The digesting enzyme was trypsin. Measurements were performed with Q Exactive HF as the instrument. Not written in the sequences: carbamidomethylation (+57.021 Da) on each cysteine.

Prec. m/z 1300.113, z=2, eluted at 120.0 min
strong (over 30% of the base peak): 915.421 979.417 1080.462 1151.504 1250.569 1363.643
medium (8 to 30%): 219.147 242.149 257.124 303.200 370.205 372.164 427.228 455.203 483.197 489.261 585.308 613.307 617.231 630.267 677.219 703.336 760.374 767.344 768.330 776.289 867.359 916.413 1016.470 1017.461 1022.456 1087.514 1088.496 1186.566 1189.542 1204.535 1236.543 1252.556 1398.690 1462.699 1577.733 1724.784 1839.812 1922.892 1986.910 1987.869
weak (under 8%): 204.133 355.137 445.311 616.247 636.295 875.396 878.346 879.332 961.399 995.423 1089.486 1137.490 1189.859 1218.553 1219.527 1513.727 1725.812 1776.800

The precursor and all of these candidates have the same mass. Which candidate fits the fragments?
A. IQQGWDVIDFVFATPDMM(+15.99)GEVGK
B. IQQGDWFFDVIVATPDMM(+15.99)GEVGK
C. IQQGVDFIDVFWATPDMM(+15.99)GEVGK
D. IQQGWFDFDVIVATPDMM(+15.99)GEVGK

D

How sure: 0.95
What each peak is: 204.133 y2+ | 242.149 b2+ | 257.124 int QQ | 303.200 y3+ | 370.205 b3+ | 372.164 int QGW | 427.228 b4+ | 489.261 y5+ | 585.308 a5+ | 613.307 b5+ | 636.295 y6+ | 677.219 int PDMM(+15.99)GE | 703.336 y7-CH4SO+ | 760.374 b6+ | 767.344 y7+ | 875.396 b7+ | 915.421 y9-CH4SO+ | 961.399 y9-H2O+ | 979.417 y9+ | 1016.470 y10-CH4SO+ | 1022.456 b8+ | 1080.462 y10+ | 1137.490 b9+ | 1151.504 y11+ | 1186.566 y12-CH4SO+ | 1218.553 b10-H2O+ | 1219.527 b10-NH3+ | 1236.543 b10+ | 1250.569 y12+ | 1363.643 y13+ | 1462.699 y14+ | 1577.733 y15+ | 1724.784 y16+ | 1839.812 y17+ | 1986.910 y18+